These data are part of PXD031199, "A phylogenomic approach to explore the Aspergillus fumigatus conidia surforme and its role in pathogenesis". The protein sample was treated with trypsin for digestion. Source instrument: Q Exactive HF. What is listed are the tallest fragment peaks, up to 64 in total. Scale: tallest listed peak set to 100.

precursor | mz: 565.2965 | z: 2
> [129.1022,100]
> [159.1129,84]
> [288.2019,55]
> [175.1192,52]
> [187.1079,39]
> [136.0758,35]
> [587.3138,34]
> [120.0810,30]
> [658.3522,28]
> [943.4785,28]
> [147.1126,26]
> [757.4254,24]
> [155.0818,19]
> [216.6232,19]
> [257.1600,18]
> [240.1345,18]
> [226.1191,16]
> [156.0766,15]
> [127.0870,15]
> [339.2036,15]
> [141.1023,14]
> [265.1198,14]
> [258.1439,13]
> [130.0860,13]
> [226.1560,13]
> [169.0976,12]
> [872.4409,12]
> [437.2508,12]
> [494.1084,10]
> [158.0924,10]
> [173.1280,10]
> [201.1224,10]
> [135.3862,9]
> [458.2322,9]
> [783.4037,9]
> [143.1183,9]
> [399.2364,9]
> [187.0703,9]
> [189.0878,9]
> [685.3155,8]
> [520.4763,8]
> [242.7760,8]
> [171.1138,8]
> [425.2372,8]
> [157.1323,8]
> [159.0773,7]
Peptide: SVADVAPSDLR (toss-up, 50%); else SVADVAPSDIR (toss-up, 50%)
Leucine and isoleucine cannot be told apart here.
Neutral mass: 1128.578 Da
Annotated peaks, taking the likeliest candidate: 159.1129 a2+, 288.2019 y2+, 175.1192 y1+, 187.1079 b2+, 587.3138 y5+, 658.3522 y6+, 943.4785 y9+, 757.4254 y7+, 240.1345 b3-H2O+, 258.1439 b3+, 169.0976 b2-H2O+, 872.4409 y8+, 158.0924 y1-NH3+, 143.1183 int VA-CO, 187.0703 int AD, 171.1138 int VA, 159.0773 int AD-CO